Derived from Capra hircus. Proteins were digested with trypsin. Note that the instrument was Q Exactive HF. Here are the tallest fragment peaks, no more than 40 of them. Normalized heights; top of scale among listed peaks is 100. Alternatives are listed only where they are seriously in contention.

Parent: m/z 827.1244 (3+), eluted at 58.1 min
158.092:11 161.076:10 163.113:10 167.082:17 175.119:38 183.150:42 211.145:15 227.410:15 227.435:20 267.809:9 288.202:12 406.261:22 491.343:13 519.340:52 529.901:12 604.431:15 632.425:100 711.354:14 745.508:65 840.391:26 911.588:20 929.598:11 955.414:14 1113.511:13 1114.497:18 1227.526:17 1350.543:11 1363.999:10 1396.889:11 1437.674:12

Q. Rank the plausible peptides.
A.
- (itraq8)-TLILPSLPLNSADEMYELR (highly likely, 90%)

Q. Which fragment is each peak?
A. 175.12 y1, 288.20 y2, 711.35 y5, 840.39 y6, 955.41 y7, 1227.53 y10, 1437.67 y12, 406.26 b1, 519.34 b2, 632.43 b3, 745.51 b4, 929.60 b6, 158.09 y1-NH3, 911.59 b6-H2O, 491.34 a2, 604.43 a3, 183.15 int LP-CO, 211.15 int LP